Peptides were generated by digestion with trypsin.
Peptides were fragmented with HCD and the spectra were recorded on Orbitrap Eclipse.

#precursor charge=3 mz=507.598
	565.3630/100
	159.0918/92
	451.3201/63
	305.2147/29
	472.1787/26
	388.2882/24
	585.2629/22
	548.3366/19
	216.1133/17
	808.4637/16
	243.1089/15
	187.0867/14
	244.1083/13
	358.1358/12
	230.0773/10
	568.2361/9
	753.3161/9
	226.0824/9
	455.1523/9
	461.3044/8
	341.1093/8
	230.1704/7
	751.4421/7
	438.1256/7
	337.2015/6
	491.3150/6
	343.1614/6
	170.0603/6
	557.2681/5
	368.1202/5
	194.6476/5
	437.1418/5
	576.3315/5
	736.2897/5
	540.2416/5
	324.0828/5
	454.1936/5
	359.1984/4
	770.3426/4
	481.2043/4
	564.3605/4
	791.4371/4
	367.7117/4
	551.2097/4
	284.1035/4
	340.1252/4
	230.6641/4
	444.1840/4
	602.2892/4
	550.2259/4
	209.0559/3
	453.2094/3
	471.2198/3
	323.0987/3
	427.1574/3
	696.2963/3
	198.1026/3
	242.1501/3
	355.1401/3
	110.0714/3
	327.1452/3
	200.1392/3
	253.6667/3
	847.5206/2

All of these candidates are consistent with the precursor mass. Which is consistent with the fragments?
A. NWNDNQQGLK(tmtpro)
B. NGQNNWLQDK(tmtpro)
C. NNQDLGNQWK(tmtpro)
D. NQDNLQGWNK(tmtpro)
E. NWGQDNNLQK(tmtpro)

D. Matched fragment ions of the b and y series: 1 for A, 1 for B, 3 for C, 9 for D and 1 for E.

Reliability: near certain
Assigned peaks: W immonium 159.0918; internal GW-CO 216.1133; b2-NH3 226.0824; internal DN 230.0773; internal LQ 242.1501; b2 243.1089; internal GW 244.1083; intact tag 305.2147; b3-H2O 340.1252; b3-NH3 341.1093; internal DNL 343.1614; b3 358.1358; y3-NH3++ 367.7117; a4 444.1840; y1 451.3201; b4-NH3 455.1523; internal QDNL 471.2198; b4 472.1787; y2-NH3 548.3366; a5 557.2681; y2 565.3630; b5-NH3 568.2361; b5 585.2629; b6-NH3 696.2963; y3 751.4421; b7-NH3 753.3161; b7 770.3426; y4-NH3 791.4371; y4 808.4637